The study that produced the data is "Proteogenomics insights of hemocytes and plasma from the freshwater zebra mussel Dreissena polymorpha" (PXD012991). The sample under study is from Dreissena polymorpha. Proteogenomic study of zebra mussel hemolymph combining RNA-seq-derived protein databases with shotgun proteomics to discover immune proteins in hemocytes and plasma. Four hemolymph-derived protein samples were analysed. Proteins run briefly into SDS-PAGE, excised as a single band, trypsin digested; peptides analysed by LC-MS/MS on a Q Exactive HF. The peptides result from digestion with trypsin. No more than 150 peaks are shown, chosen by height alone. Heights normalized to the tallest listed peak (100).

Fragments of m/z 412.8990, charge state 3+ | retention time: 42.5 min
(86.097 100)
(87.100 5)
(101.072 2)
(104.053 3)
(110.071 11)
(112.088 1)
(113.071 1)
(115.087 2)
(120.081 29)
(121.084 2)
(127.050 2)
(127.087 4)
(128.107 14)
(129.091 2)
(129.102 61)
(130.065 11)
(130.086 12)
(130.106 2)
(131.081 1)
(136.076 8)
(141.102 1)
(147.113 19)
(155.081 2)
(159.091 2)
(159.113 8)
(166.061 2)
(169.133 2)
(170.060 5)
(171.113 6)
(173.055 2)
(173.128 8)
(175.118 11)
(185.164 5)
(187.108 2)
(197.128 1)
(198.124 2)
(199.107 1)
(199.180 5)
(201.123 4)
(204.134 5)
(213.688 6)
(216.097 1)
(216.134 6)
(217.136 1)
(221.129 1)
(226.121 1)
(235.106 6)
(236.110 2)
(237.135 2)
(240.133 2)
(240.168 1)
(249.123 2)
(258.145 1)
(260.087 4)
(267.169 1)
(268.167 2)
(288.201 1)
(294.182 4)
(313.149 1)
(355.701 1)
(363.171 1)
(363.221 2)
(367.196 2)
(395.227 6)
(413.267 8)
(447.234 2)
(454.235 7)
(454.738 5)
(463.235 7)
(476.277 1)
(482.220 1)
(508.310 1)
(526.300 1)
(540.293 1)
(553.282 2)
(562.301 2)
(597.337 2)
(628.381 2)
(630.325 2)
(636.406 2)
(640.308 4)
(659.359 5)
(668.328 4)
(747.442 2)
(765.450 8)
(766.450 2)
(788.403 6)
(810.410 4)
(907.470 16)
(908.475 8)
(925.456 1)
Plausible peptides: {"IGDSVEKITFK": "high, 99%"}
Mods: none
Precursor mass error: -0.8 ppm
Explained intensity: 55%
Backbone bonds with an ion: 9 of 10
Precursor neutral mass: 1235.675 Da
Order taken from the database: S4-V5
Annotated peaks: 86.097 [imm(L/I)], 129.102 [y1-H2O], 120.081 [imm(F)], 147.113 [y1], 130.086 [y1-NH3], 159.113 [internal SV-CO], 765.450 [y6], 454.235 [b5-H2O], 395.227 [y3], 171.113 [b2], 87.100 [imm(L/I) isotope], 260.087 [internal GDS], 294.182 [y2], 121.084 [imm(F) isotope], 562.301 [y10 2+], 636.406 [y5], 187.108 [internal SV], 173.055 [internal GD], 766.450 [y6 isotope], 130.106 [y1-H2O isotope], 747.442 [y6-H2O], 249.123 [internal TF], 221.129 [internal TF-CO], 476.277 [y8 2+], 508.310 [y4], 258.145 [a3]